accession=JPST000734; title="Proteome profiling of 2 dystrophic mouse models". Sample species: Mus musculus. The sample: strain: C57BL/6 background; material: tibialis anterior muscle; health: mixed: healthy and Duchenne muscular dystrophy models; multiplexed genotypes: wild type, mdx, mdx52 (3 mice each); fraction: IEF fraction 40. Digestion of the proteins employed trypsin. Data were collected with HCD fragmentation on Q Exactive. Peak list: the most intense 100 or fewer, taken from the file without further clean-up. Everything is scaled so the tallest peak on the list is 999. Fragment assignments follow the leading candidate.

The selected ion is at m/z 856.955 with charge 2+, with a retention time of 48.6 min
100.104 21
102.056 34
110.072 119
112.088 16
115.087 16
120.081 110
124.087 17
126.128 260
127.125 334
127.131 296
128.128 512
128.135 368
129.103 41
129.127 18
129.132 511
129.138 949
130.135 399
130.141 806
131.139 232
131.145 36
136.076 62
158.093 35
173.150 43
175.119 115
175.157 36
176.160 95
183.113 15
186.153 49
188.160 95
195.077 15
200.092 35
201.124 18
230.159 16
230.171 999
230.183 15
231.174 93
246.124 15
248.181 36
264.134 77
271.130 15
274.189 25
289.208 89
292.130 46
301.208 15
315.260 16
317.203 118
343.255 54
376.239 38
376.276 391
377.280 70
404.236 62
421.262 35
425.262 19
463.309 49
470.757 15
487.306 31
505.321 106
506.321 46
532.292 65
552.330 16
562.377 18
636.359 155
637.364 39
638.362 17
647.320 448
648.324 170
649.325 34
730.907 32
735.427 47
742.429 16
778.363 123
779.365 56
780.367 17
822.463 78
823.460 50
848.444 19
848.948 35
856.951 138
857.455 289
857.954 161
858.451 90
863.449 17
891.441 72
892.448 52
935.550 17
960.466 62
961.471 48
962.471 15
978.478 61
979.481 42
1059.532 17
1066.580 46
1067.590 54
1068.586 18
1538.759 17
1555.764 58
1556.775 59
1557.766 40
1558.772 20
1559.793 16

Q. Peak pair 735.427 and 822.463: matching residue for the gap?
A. The gap is 87.036, which matches serine (S), residue mass 87.032.

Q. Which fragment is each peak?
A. 376.28 y1 +K(tmt), 505.32 y2 +E, 636.36 y3 +M, 735.43 y4 +V, 822.46 y5 +S, 935.55 y6 +L, 1066.58 y7 +M, 317.20 b1 +(tmt)-S, 404.24 b2 +S, 532.29 b3 +Q, 647.32 b4 +D, 778.36 b5 +M, 891.44 b6 +L, 978.48 b7 +S, 487.31 y2-H2O, 960.47 b7-H2O, 1059.53 b8-H2O, 289.21 a1, 376.24 a2, 863.45 a6, 848.44 precursor-NH3^2, 856.95 precursor^2, 183.11 LS-H2O internal, 201.12 LS internal, 102.06 immonium E, 230.17 cleaved tag, 126.13 reporter, 127.13 reporter, 127.13 reporter, 128.13 reporter, 128.14 reporter, 129.13 reporter, 129.13 reporter, 129.14 reporter, 130.14 reporter, 130.14 reporter, 131.14 reporter, 131.15 reporter, 231.17 cleaved tag iso1, 377.28 y1 iso1, 506.32 y2 iso1, 637.36 y3 iso1, 638.36 y3 iso2, 648.32 b4 iso1, 649.33 b4 iso2, 779.37 b5 iso1, 780.37 b5 iso2, 823.46 y5 iso1, 848.95 precursor-NH3^2 iso1, 892.45 b6 iso1, 961.47 b7-H2O iso1, 962.47 b7-H2O iso2, 979.48 b7 iso1, 1067.59 y7 iso1, 1068.59 y7 iso2

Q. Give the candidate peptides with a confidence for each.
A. (tmt)-SSQDMLSVMEK(tmt) (99%)

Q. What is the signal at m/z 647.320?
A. Identity of m/z 647.320: b4 - the first 4 residues (SSQD), charge 1+.

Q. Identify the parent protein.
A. Plasma protease C1 inhibitor (Serping1, P97290), residues 409 to 419.